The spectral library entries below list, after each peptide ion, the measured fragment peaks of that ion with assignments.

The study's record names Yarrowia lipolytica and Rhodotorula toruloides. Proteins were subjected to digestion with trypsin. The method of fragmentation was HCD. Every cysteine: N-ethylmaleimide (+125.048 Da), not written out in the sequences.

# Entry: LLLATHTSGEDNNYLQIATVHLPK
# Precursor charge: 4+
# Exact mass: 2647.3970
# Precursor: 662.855
136.07 1930 immonium Y
178.31 783
199.18 7310 a2
227.17 3423 b2
244.17 1305 y2
272.17 1226
306.18 1868
513.77 968
516.24 886
522.78 1023
560.35 979 y10^2
570.75 1108
579.32 765
611.35 10000
620.83 778
629.84 2271
638.28 858
638.85 803
652.28 1235
679.38 1041
683.83 1027 b13^2
694.42 1254 y6
708.82 936
710.42 1213
765.46 2178 y7
770.39 2825 y21^3
772.85 1093
802.08 1879
808.08 9790 y22^3
811.46 3669
845.78 2174 y23^3
878.54 2335 y8
924.55 734
949.98 784 y17^2
1000.52 767
1006.60 2734 y9
1044.55 868
1090.05 893
1119.68 1536 y10
1140.49 1237
Confidence in the match: 99%

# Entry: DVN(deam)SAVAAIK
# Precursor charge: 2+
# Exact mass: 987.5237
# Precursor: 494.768
110.07 312
147.11 348 y1
159.11 2478
169.10 343
185.16 254
187.11 10000 a2
215.10 2073 b2
260.20 306 y2
270.12 384
330.13 477 b3
331.23 334 y3
381.25 358
384.16 314
397.21 265
401.69 384
402.27 564 y4
420.22 436
477.24 3289
485.74 418
501.34 743 y5
515.25 754
531.23 771
564.24 245
572.38 827 y6
576.31 1462
581.27 287
644.31 320
659.41 1897 y7
677.32 253
689.39 638
694.35 482
701.34 767
756.42 616 y8-H2O
774.43 9038 y8
775.42 385
776.39 465
785.36 339
793.42 1104
802.38 2449
906.50 562
Confidence in the match: 99%